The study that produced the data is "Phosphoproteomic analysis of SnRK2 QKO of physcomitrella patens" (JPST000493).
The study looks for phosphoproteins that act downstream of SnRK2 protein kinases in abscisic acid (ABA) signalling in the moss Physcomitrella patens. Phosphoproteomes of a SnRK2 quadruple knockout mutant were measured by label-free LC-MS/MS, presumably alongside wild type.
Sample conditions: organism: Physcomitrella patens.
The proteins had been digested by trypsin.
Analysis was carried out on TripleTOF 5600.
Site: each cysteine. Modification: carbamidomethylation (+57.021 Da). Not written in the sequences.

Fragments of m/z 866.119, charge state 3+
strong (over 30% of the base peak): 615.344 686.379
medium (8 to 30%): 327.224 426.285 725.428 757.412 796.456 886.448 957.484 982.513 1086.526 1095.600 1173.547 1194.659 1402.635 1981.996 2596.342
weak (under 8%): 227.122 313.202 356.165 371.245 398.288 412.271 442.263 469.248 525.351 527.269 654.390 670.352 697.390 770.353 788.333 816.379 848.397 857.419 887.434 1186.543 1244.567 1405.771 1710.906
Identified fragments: 615.344: y5, 686.379: y6, 757.412: y7, 886.448: y8, 957.484: y9, 1086.526: y10, 1173.547: y11, 654.390: b6, 725.428: b7, 796.456: b8, 982.513: b10, 1095.600: b11, 1194.659: b12, 1710.906: b18, 1981.996: b21, 1405.771: b15-H2O, 2596.342: p
Assignment: IVNVVEAAADIVGTASEAEAAPEELK
Confidence in the match: 99%
Formula: C112H186N28O42 | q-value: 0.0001 | Observed mass: 2595.335 Da | Stretches of unproven order: I1-E6, A9-D10, G13-A15, P22-K26